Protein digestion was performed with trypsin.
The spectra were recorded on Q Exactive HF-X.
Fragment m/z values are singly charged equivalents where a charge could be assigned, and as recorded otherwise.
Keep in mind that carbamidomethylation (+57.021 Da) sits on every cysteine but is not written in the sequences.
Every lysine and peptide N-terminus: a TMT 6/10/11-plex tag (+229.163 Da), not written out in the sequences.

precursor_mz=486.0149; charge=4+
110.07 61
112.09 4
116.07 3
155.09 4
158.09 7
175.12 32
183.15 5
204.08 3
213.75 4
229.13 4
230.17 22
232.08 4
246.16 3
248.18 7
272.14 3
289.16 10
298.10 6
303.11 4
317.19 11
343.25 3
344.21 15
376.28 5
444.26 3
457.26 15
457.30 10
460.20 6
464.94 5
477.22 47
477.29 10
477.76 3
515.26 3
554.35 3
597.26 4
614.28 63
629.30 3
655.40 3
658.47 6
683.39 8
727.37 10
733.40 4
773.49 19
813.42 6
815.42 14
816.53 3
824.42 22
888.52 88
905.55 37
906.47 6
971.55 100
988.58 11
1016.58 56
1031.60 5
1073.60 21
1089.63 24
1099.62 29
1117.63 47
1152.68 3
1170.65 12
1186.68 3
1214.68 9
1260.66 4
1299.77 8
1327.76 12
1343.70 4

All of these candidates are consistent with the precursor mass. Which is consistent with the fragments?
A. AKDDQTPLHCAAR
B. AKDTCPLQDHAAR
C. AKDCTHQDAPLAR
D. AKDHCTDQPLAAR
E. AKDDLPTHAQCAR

The answer is AKDDQTPLHCAAR, option A. b and y ions matched: 14 for A, 5 for B, 4 for C, 6 for D and 5 for E.

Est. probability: 0.99
Ions assigned: 110.07 [imm H]; 112.09 [imm R-NH3]; 158.09 [y1-NH3]; 175.12 [y1]; 204.08 [internal CA-CO]; 229.13 [y2-NH3]; 230.17 [whole tag]; 232.08 [internal CA]; 246.16 [y2]; 298.10 [internal HC]; 303.11 [internal CAA]; 317.19 [y3]; 460.20 [y4-NH3]; 477.22 [y4]; 597.26 [y5-NH3]; 614.28 [y5]; 658.47 [b2]; 727.37 [y6]; 773.49 [b3]; 824.42 [y7]; 888.52 [b4]; 988.58 [a5]; 1016.58 [b5]; 1089.63 [a6]; 1099.62 [b6-H2O]; 1117.63 [b6]; 1186.68 [a7]; 1214.68 [b7]; 1299.77 [a8]; 1327.76 [b8]